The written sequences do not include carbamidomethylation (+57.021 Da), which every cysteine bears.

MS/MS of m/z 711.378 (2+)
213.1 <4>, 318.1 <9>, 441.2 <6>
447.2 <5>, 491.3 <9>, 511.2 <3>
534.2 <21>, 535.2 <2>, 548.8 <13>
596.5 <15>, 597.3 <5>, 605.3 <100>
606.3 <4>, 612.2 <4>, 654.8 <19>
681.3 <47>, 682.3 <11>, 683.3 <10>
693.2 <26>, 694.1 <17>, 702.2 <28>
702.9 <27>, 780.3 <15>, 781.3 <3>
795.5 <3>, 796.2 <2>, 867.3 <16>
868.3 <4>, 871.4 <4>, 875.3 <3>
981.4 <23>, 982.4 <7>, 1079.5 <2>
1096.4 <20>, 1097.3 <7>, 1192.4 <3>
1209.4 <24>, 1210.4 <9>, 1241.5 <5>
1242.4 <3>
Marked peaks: 318.1 [y2], 447.2 [y3], 534.2 [y4], 681.3 [y5], 780.3 [y6], 867.3 [y7], 981.4 [y8], 491.3 [y8++], 1096.4 [y9], 548.8 [y9++], 1209.4 [y10], 605.3 [y10++], 654.8 [y11++], 213.1 [b2], 441.2 [b4], 1241.5 [b11], 1079.5 [y9-NH3], 1192.4 [y10-NH3], 596.5 [y10-H2O++], 871.4 [b8-NH3], 702.2 [precursor-H2O++], 535.2 [y4 isotope], 682.3 [y5 isotope], 781.3 [y6 isotope], 868.3 [y7 isotope], 982.4 [y8 isotope], 1097.3 [y9 isotope], 1210.4 [y10 isotope], 1242.4 [b11 isotope]
Candidate: IVLDNSVFSEHR[+6.0201], confident, 99%
Bonds covered: 11 of 11 | Observed mass: 1420.741 Da

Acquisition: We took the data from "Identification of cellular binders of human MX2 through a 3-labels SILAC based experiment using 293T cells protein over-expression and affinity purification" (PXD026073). The analysed material came from Homo sapiens. The study searches for cellular proteins that bind the interferon-induced antiviral protein MX2 in human 293T cells. Tagged MX2, MX1, the MX2 R11-13A mutant, GFP or GFP fused to the MX2 amino-terminal domain, or empty vector were over-expressed in cells labelled by 3-plex SILAC, affinity purified, pooled and compared by binding protein ratios. Conditions of this sample: strain: 293T; material: cell lysate; extract: streptavidin affinity purification. Digestion of the proteins employed trypsin. Mass spectrometer used: LTQ Orbitrap Velos. Fragment m/z values are accurate only to about 0.5.